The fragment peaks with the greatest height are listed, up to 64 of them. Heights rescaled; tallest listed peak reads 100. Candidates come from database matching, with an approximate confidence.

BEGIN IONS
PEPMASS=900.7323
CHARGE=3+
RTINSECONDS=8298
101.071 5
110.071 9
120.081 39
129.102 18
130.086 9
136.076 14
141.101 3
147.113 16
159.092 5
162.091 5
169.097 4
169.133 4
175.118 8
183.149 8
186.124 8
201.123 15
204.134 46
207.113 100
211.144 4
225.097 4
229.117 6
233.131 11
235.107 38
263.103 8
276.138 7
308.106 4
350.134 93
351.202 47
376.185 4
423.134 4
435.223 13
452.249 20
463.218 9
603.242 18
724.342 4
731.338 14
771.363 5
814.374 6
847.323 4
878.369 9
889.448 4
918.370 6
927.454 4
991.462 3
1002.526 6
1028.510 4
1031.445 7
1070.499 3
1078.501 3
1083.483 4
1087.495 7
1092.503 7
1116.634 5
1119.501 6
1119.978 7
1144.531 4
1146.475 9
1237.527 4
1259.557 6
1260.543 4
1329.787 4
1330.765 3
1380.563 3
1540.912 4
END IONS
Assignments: 147.11: y1 +K, 204.13: y2 +G, 351.20: y3 +F, 452.25: y4 +T, 603.24: y5 +C[Trioxidation], 731.34: y6 +K, 878.37: y7 +M[Oxidation], 991.46: y8 +L, 1092.50: y9 +T, 235.11: b2 +SF, 350.13: b3 +D, 463.22: b4 +I, 1380.56: b12, 129.10: y1-H2O, 130.09: y1-NH3, 186.12: y2-H2O, 435.22: y4-NH3, 814.37: y7-CH4SO, 927.45: y8-CH4SO, 1028.51: y9-CH4SO, 207.11: a2, 201.12: int. DI-CO, 229.12: int. DI, 263.10: int. FD, 276.14: int. M[Oxidation]K, 308.11: int. FC[Carbamidomethyl], 376.19: int. FDI, 423.13: int. FC[Carbamidomethyl]D, 110.07: immonium H, 120.08: immonium F
Candidates:
#1 SFDIFC[Carbamidomethyl]DVGHMALDTLM[Oxidation]KC[Trioxidation]TFGK: 0.90
Theoretical neutral mass: 2699.1740 Da | Intensity explained: 76% | Backbone bonds with an ion: 13 of 22 | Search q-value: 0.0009 | Source protein: Cytochrome P450 4B1 (Cyp4b1, Q64462) | Organism: Mus musculus | Precursor neutral mass: 2699.175 Da

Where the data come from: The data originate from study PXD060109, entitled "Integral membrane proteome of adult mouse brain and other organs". Sample source (organism): Mus musculus. Sample conditions: genotype: wild type; material: kidney; extract: integral membrane fraction (carbonate-extracted); time: adult. The proteins had been digested by trypsin.